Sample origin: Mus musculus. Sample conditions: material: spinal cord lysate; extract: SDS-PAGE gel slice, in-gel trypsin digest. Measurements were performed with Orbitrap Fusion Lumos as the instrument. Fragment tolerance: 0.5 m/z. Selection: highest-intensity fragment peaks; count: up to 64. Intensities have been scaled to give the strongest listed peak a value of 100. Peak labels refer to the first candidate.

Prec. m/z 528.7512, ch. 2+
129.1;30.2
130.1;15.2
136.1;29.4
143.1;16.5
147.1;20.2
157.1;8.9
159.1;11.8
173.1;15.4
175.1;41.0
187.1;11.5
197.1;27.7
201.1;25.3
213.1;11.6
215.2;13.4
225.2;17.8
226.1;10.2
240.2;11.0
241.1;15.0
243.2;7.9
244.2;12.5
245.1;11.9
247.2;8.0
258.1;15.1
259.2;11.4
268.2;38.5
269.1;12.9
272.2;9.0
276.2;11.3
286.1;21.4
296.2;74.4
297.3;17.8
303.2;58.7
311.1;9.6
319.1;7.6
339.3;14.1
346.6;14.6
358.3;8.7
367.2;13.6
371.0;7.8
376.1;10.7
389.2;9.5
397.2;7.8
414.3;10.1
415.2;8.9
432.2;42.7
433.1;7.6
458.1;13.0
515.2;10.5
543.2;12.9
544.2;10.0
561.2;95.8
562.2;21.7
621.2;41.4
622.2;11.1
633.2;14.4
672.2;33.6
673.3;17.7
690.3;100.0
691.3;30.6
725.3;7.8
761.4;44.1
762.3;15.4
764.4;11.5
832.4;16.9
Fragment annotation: y_5 = 690.3, y_4 = 561.2, b_3 = 296.2, y_2 = 303.2, y_6 = 761.4, y_3 = 432.2, y_1 = 175.1, a_3 = 268.2, y_5 13C = 691.3, a_2 = 197.1, y_4 13C = 562.2, y_2-NH3 = 286.1, b_2 = 225.2, y_7 = 832.4, y_6 13C = 762.3, b_4 = 367.2, y_4-H2O = 543.2, y_1-H2O = 157.1, y_3 13C = 433.1
Likeliest peptide: [Ammonia-loss]-QLAAEEEQR, 99%
PTMs: ammonia loss on the N-terminus
Formula: C43H69N13O18
Monoisotopic mass: 1055.4884 Da
Precursor mass error: -0.5 ppm
Order not shown by the fragments: Q1-L2